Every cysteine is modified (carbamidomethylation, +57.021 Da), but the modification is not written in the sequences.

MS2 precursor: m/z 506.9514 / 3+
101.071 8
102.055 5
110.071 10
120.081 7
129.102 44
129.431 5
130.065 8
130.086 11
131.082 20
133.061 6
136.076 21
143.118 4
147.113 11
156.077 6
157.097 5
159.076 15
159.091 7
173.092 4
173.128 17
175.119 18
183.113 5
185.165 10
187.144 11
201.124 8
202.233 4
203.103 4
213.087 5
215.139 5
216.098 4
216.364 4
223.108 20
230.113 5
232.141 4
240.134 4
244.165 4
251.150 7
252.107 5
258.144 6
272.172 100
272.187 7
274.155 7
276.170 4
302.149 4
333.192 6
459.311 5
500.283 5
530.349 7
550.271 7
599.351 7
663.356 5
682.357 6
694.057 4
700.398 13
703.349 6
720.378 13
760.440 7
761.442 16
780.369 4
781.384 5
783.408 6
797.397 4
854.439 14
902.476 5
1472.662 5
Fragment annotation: y(1) 175.12 | y(2) 272.17 | y(4) 500.28 | y(5) 599.35 | y(6) 700.40 | b(2) 251.15 | b(5) 550.27 | b(6) 663.36 | b(7) 720.38 | b(7)-NH3 703.35 | b(9)-H2O 902.48 | internal GVT-H2O 240.13 | internal GVT 258.14 | imm(Q) 101.07 | imm(H) 110.07
Ranked matches:
  LHNQGIGVTVIDPR - 99%
Modified residues: none
Molecular formula: C66H111N21O20
Monoisotopic mass: 1517.8314 Da
Mass error: +0.6 ppm
Cleavages seen: 9 of 13
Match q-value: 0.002
Protein match: 1-deoxy-D-xylulose-5-phosphate synthase (dxs, P9WNS3)

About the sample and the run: Species listed for the study: Homo sapiens and Mycobacterium tuberculosis H37Rv. Recorded for this sample: material: exhaled breath condensate; extract: total protein, trypsin digest. The proteins underwent trypsin digestion. These spectra were measured on Q Exactive HF-X.